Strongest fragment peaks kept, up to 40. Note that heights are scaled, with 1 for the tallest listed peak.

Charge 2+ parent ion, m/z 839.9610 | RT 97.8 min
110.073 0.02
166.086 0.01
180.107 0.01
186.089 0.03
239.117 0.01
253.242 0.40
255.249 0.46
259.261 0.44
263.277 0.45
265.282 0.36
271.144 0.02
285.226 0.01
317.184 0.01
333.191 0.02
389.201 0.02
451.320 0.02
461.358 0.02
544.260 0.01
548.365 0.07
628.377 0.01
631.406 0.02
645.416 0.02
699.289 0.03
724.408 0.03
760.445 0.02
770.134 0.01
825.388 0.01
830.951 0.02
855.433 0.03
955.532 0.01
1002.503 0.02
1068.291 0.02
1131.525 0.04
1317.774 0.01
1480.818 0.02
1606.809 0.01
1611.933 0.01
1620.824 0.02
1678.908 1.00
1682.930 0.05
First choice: [+304.2071]-QYQMFEPK[+304.2071] [50%]
Observed mass: 1677.907 Da
Identified fragments: 1678.908 -> precursor, 548.365 -> y2, 1131.525 -> b6, 855.433 -> b4, 724.408 -> b3, 830.951 -> precursor-18^2, 1002.503 -> b5, 451.320 -> y1, 955.532 -> y5

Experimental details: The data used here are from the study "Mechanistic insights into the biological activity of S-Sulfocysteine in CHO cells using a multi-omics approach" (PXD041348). Sampled organism(s): Cricetulus griseus. The sample: run type: fraction series; strain: CHO-K1 GS; material: cells; extract: tryptic peptides, high pH reversed-phase fraction; fraction: fraction 4. Enzymatic digestion was performed using trypsin. Tandem mass spectra were obtained on timsTOF Pro.